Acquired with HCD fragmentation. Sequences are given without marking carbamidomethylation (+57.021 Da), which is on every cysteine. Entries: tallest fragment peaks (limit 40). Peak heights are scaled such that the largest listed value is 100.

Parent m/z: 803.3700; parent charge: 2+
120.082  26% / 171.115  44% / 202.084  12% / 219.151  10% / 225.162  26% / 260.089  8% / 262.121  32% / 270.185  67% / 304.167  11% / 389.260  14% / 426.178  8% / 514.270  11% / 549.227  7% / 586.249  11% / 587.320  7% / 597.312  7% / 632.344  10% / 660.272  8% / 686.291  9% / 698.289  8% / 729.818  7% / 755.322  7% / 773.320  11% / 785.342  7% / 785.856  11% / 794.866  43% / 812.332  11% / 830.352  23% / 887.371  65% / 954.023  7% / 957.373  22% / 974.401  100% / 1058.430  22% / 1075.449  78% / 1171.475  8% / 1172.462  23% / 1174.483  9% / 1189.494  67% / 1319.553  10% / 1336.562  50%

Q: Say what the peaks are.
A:
974.401  y11
1075.449  y12
1189.494  y13
270.185  b3
887.371  y10
1336.562  y14
171.115  b2
794.866  p-NH3++
262.121  FN internal
120.082  imm(F)
1172.462  y13-NH3
830.352  y9
1058.430  y12-NH3
957.373  y11-NH3
202.084  NS internal
514.270  b5-NH3
304.167  GVF internal
586.249  y13-H2O++
812.332  y9-H2O
773.320  y8
1319.553  y14-NH3
632.344  b6
686.291  y7
1171.475  y13-H2O
660.272  y14-NH3++
260.089  y3-NH3
549.227  y6
755.322  y8-H2O

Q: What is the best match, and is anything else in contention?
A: IGVFNTSGGSHSGQNSG
Probability correct: 99%
Also possible: -